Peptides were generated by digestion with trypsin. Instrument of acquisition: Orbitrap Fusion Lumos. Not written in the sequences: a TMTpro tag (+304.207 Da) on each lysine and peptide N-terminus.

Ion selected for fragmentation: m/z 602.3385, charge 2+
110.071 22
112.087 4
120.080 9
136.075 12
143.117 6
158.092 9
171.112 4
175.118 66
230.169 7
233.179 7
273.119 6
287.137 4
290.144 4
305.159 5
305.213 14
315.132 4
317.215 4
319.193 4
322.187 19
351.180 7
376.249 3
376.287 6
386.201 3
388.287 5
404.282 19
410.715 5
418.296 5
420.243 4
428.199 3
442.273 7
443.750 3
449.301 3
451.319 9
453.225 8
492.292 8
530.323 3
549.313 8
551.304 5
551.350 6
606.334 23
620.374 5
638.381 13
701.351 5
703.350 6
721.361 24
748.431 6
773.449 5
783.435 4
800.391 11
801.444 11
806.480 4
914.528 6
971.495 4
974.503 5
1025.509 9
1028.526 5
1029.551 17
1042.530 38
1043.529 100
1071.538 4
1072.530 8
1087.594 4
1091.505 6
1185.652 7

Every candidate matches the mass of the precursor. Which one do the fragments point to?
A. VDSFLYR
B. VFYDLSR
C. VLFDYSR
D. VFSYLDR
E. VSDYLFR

VFSYLDR, choice D. Matching the b and y ions to the spectrum gives 5 for A, 5 for B, 4 for C, 9 for D and 6 for E.

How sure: 0.99
Fragment ions:
  175.118 y1
  290.144 y2
  800.391 y6
  404.282 b1
  551.350 b2
  638.381 b3
  801.444 b4
  914.528 b5
  1029.551 b6
  158.092 y1-NH3
  273.119 y2-NH3
  386.201 y3-NH3
  620.374 b3-H2O
  783.435 b4-H2O
  376.287 a1
  773.449 a4
  112.087 imm R-NH3
  120.080 imm F
  136.075 imm Y
  305.213 intact tag